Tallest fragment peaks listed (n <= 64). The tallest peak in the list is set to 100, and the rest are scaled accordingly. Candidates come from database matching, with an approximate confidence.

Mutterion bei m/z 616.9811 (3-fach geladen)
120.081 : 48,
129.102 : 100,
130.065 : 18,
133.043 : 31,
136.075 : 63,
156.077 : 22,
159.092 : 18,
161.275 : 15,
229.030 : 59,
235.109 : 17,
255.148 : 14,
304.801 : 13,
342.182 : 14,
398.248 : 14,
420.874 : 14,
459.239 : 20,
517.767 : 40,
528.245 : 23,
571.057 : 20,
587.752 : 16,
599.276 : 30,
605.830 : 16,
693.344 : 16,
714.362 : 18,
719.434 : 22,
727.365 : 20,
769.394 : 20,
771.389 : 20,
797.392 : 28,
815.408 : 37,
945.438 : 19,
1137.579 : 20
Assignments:
255.148,y2 +HV
342.182,y3 +S
528.245,y5 +AD
599.276,y6 +A
769.394,y8 +GL
517.767,y11++ +PPA
714.362,b6
815.408,b7 +T
1137.579,b11
797.392,b7-H2O
235.109,YA internal
120.081,imm F
136.075,imm Y
Peptide candidates:
  KFFYAGTPPAGLAADSHV (highly likely, 90%)
Modifications: none; Calculated monoisotopic mass: 1847.9206 Da; Precursor error: +0.5 ppm; Species: Homo sapiens; Order not shown by the fragments: K1-G6, P8-A10, A14-D15, H17-V18

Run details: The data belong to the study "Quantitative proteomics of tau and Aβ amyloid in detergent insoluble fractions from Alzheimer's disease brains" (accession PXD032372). The sample derives from Homo sapiens. Sample details: material: frontal cortex; clinical group: Alzheimer's disease. The protease here was Lys-N. Recorded with HCD fragmentation (instrument: Orbitrap Eclipse).